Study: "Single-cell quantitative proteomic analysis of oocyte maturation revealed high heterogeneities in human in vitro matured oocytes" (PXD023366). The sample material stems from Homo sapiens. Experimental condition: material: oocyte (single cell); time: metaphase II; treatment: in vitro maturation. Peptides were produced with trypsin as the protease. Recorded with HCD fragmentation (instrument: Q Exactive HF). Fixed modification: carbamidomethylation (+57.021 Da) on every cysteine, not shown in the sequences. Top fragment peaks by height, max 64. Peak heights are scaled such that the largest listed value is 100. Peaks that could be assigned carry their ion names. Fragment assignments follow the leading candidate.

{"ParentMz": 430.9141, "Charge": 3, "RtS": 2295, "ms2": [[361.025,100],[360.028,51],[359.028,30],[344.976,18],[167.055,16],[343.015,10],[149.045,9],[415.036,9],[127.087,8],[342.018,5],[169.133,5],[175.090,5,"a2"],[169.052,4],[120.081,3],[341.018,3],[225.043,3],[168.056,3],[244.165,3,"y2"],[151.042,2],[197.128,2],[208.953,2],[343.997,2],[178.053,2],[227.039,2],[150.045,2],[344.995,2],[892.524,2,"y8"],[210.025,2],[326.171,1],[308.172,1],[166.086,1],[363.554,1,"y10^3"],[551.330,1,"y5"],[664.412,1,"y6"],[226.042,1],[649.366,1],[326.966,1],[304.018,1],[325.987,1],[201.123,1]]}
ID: AMPVEVLGHLPK
Confidence: 90%
Modified residues: none
Elemental formula: C59H99N15O15S
Theoretical neutral mass: 1289.7166 Da
Error: +3.0 ppm
Explained intensity: 4%
Taxon: Homo sapiens
Precursor neutral mass: 1289.720 Da